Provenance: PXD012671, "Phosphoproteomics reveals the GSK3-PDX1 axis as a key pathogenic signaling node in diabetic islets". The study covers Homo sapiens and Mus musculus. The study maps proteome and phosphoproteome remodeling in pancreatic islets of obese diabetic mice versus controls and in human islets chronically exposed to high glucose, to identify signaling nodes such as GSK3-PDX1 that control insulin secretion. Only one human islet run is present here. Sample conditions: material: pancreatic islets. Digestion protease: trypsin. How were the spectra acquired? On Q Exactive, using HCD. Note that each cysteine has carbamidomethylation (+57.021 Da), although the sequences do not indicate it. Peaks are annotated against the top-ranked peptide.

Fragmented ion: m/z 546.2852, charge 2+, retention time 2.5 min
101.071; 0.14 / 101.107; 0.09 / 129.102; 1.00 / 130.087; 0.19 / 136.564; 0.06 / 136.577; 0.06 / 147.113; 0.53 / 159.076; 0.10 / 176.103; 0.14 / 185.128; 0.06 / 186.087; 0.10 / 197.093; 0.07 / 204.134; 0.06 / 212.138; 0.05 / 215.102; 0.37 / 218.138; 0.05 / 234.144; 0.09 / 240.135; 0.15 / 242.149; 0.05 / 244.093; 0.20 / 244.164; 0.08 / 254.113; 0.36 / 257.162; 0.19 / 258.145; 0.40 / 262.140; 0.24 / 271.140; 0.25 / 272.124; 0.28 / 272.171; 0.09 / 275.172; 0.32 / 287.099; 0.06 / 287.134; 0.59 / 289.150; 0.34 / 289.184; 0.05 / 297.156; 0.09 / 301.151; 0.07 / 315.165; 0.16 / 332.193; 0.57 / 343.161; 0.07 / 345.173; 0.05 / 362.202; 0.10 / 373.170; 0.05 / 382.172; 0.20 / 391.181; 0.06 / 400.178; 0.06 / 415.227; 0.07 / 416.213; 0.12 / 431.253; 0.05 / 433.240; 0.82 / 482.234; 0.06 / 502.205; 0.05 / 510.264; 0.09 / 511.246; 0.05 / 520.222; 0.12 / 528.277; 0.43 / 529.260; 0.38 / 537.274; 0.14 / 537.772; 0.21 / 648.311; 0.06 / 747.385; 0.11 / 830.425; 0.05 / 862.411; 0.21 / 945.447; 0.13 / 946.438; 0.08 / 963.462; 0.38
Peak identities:
ion	m/z
a1	101.107
y1-18	129.102
y1-17	130.087
y1	147.113
b2-18	212.138
y2	262.140
b3	345.173
y3-18	373.170
y3	391.181
y8(2+)	482.234
y4-18	502.205
y4	520.222
parent-18(2+)	537.274
parent-17(2+)	537.772
y5	648.311
y6	747.385
b7	830.425
y7	862.411
b8	945.447
y8-17	946.438
y8	963.462
Match: KTDVKEEDK (confidence 0.99)
Molecular formula: C45H78N12O19 | Calculated mass: 1090.5506 Da | Share of listed intensity explained: 32% | Bond coverage: 8 of 8 | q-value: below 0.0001 | Measured neutral mass: 1090.556 Da | Residues the ladder does not order: none